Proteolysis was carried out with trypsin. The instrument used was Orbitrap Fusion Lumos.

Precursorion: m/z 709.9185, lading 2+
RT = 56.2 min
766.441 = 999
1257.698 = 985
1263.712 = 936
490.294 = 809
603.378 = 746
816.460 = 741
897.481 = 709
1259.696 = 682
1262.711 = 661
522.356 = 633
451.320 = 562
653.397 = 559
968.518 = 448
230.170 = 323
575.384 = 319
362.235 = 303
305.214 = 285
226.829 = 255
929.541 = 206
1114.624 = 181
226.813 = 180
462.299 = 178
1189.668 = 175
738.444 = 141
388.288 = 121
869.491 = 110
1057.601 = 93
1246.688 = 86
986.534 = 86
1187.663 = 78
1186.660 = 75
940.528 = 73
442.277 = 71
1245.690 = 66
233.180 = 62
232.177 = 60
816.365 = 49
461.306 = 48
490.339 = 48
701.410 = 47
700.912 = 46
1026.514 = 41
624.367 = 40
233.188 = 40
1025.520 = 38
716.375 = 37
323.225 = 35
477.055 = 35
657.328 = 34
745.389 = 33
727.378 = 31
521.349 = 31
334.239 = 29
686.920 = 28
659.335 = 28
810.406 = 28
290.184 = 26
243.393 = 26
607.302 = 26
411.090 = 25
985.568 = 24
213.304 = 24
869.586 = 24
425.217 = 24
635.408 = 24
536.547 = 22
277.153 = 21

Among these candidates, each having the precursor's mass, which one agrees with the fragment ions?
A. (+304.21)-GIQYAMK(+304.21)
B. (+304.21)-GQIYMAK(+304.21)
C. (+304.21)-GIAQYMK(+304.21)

B: (+304.21)-GQIYMAK(+304.21).

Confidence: 0.99
Fragment annotation: 451.320: y1; 522.356: y2; 653.397: y3; 816.460: y4; 929.541: y5; 1057.601: y6; 362.235: b1; 490.294: b2; 603.378: b3; 766.441: b4; 897.481: b5; 968.518: b6; 334.239: a1; 462.299: a2; 575.384: a3; 738.444: a4; 869.491: a5; 940.528: a6; 700.912: precursor-H2O^2+; 701.410: precursor-NH3^2+; 277.153: int IY; 305.214: cleaved tag